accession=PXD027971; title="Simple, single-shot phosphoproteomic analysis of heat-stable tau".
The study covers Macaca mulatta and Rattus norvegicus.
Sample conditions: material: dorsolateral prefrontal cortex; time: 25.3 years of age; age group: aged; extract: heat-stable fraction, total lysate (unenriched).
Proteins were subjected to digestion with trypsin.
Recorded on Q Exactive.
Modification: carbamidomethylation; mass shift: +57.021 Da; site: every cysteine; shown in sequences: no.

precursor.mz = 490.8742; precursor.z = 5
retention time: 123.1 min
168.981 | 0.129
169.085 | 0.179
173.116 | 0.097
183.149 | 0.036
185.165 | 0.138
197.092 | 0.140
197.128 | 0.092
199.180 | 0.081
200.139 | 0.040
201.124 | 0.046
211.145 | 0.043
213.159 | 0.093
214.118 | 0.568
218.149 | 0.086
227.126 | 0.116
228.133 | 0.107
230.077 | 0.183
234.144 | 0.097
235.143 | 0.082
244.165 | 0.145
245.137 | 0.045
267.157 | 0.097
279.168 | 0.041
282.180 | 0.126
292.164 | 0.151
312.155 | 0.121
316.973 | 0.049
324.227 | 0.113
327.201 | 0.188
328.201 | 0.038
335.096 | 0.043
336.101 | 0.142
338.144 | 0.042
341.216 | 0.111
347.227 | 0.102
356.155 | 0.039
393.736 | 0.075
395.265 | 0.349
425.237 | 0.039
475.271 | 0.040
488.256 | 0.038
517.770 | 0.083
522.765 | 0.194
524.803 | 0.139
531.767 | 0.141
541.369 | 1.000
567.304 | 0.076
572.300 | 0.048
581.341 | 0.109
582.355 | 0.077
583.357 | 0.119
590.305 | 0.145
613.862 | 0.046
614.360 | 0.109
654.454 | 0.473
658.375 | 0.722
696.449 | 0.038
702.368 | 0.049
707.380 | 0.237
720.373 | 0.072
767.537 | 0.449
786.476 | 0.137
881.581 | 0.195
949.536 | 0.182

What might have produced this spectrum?
DNIKHVPGGGSVQIVYKPVDLSK (99%)

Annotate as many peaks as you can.
227.126: b4-H2O++; 230.077: b2; 234.144: y2; 312.155: internal-PVD; 341.216: internal-VQI; 347.227: y3; 356.155: internal-PGGGS; 393.736: y7++; 425.237: internal-PVDL; 475.271: y8++; 488.256: b10++; 522.765: b11-H2O++; 524.803: y9++; 531.767: b11++; 572.300: b12-H2O++; 581.341: y10++; 590.305: b5-H2O; 658.375: y6; 707.380: b6; 786.476: y7; 949.536: y8